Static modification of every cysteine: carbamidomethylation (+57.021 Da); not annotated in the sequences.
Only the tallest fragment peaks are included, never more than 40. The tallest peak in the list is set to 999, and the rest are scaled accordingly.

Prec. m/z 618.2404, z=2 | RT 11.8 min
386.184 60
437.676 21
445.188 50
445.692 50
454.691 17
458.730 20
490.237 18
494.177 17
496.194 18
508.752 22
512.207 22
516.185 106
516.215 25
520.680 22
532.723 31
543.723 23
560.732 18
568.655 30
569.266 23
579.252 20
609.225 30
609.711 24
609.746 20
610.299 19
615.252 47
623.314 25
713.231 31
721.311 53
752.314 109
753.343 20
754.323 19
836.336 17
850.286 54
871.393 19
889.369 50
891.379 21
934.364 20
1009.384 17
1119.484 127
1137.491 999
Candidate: TFHHVY(+79.97)S(+79.97)GK [very high, 99%]
PTMs: phosphorylation on Y6 and phosphorylation on S7 | Chemical formula: C50H72N14O19P2 | Calculated mass: 1234.4573 Da | Precursor mass error: +7.2 ppm | Source protein: Nucleolar RNA helicase 2 (DDX21, Q9NR30) | Residues: 216-224 | Protein's organism: Homo sapiens | Neutral mass: 1234.466 Da | Residues the ladder does not order: T1-F2, V5-K9
Fragment matches: 752.314 (y6-H3PO4); 516.185 (y4-H3PO4); 386.184 (b3); 850.286 (y6); 445.692 (y7-H3PO4^2+ M+1); 445.188 (y7-H3PO4^2+); 889.369 (y7-H3PO4); 615.252 (y5-H3PO4); 713.231 (y5); 609.225 (prec-H2O^2+); 609.711 (prec-NH3^2+); 934.364 (b7-H3PO4); 496.194 (b8-H3PO4^2+); 494.177 (y7^2+)

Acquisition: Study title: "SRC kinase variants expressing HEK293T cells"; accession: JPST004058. Source species: Homo sapiens. Sample details: strain: HEK293T; material: cell lysate; extract: TiO2 phosphopeptide enrichment. The proteins were cleaved with trypsin.